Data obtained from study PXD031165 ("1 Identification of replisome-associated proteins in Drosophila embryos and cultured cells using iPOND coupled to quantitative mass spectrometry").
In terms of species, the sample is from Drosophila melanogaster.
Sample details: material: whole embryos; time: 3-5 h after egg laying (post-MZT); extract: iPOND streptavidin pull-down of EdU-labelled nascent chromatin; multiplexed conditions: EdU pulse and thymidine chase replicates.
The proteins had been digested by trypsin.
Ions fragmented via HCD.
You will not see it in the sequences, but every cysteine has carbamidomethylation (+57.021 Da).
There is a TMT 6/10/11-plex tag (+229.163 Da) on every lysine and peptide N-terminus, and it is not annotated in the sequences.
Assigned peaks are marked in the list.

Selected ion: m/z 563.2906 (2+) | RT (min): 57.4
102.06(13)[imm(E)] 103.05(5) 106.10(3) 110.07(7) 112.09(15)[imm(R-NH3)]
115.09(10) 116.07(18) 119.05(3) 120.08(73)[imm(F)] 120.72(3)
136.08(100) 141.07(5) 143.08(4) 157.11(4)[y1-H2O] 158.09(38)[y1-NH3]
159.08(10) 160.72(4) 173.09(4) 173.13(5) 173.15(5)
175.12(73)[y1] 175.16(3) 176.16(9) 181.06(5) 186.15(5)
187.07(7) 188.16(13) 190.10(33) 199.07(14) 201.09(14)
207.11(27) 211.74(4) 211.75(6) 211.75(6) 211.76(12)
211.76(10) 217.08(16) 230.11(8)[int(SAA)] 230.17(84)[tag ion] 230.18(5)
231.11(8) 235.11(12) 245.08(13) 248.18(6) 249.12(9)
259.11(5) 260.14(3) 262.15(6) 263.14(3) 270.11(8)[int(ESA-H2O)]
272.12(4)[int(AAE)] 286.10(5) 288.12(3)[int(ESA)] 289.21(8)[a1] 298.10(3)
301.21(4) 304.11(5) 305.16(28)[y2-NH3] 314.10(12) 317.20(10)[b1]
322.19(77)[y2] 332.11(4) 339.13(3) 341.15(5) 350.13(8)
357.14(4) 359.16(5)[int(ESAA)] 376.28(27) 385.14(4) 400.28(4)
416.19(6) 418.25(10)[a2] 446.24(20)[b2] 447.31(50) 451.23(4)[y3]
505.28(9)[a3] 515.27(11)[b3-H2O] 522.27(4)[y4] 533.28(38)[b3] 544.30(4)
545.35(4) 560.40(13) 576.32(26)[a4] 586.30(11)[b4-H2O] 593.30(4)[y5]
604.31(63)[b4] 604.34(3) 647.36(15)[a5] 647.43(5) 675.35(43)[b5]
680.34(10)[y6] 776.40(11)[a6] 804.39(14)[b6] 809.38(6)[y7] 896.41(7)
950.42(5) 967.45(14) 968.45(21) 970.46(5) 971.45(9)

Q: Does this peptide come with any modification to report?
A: The answer is no.

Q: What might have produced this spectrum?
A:
1) SESAAEFR - 99%

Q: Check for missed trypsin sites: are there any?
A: Missed sites: 0.

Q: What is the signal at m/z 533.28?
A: For m/z 533.28, the assignment is b3: the first 3 residues (SES), charge 1+.

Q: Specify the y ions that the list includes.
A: y1, y2, y3, y4, y5, y6 and y7.